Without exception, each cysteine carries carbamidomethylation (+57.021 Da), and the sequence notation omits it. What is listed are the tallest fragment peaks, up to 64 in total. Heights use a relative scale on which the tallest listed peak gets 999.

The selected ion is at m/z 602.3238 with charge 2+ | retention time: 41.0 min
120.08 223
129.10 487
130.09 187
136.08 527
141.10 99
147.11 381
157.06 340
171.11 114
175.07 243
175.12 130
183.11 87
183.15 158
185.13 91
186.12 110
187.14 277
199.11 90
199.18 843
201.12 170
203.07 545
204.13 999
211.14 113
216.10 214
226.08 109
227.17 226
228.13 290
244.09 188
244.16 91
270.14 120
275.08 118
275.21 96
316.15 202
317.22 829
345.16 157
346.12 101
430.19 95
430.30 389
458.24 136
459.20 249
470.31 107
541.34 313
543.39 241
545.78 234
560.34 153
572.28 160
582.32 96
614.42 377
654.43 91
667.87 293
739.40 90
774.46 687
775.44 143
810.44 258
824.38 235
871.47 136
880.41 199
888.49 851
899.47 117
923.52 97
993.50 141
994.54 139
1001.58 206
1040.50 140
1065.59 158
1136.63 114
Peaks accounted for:
204.13 → y2
888.49 → y8
199.18 → int. LI-CO
317.22 → y3
203.07 → b2
129.10 → y1-H2O
430.30 → y4
147.11 → y1
614.42 → y6
228.13 → int. LN
459.20 → int. LNCA
175.07 → a2
543.39 → y5
227.17 → int. LI
1001.58 → y9
316.15 → b3
130.09 → y1-NH3
345.16 → int. CAL
1040.50 → b10-NH3
458.24 → int. CALI
871.47 → y8-NH3
275.08 → int. NC
171.11 → int. LG
186.12 → y2-H2O
346.12 → int. NCA
430.19 → b4
185.13 → int. AL
Likeliest peptide: SDLNCALILGK
Probability correct: 99%
PTMs: only the fixed ones
Molecular formula: C51H90N14O17S
Calculated mass: 1202.6329 Da
Share of listed intensity explained: 56%
Cleavages seen: 9 of 10
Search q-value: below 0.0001
Taxon: Caenorhabditis elegans

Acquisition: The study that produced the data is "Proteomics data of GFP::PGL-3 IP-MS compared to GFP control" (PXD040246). Sample source (organism): Caenorhabditis elegans. Recorded for this sample: material: embryos; treatment: heat stress (26 °C); extract: GFP-Trap immunoprecipitation. The digesting enzyme was trypsin. Tandem mass spectra were obtained on Orbitrap Exploris 480 by means of HCD fragmentation.